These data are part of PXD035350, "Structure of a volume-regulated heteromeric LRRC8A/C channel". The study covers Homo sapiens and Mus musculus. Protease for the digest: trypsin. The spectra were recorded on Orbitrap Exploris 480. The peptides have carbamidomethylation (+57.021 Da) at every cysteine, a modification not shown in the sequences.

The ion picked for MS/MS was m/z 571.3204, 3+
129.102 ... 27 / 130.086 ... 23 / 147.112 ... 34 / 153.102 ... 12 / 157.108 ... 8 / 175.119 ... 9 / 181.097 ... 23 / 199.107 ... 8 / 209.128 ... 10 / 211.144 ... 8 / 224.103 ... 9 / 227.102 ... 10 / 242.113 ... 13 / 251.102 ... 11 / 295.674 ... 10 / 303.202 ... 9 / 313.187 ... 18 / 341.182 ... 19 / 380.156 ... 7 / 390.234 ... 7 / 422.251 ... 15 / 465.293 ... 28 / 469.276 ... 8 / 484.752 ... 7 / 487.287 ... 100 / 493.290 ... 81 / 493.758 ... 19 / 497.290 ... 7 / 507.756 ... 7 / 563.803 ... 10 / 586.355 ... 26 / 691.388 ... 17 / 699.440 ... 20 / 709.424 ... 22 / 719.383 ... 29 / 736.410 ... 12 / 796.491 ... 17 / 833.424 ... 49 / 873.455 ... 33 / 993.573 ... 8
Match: RPPAAPENT[Dehydrated]PLVPSGVK
Estimated confidence: highly likely
Modified residues: dehydration on T9
Theoretical neutral mass: 1710.9417 Da
Precursor error: -1.4 ppm
Matched intensity: 79%
Cleavages seen: 12 of 16
Protein: Protein PRRC2A (PRRC2A, P48634)
Position in protein: 124-140
Species: Homo sapiens
Neutral mass: 1710.939 Da
Stretches of unproven order: R1-A4, G15-V16
Marked peaks: 129.102 y(1)-H2O | 130.086 y(1)-NH3 | 147.112 y(1) | 153.102 T[Dehydrated]P-CO internal | 181.097 T[Dehydrated]P internal | 199.107 PE-CO internal | 211.144 PL internal | 224.103 PSG-H2O internal | 227.102 PE internal | 242.113 PSG internal | 295.674 b(6)^2+ | 303.202 y(3) | 341.182 VPSG internal | 390.234 y(4) | 422.251 b(4) | 465.293 a(5) | 469.276 y(5)-H2O | 487.287 y(5) | 493.290 b(5) | 497.290 y(10)^2+ | 563.803 b(11)^2+ | 586.355 y(6) | 691.388 a(7) | 699.440 y(7) | 719.383 b(7) | 796.491 y(8) | 833.424 b(8) | 993.573 y(10)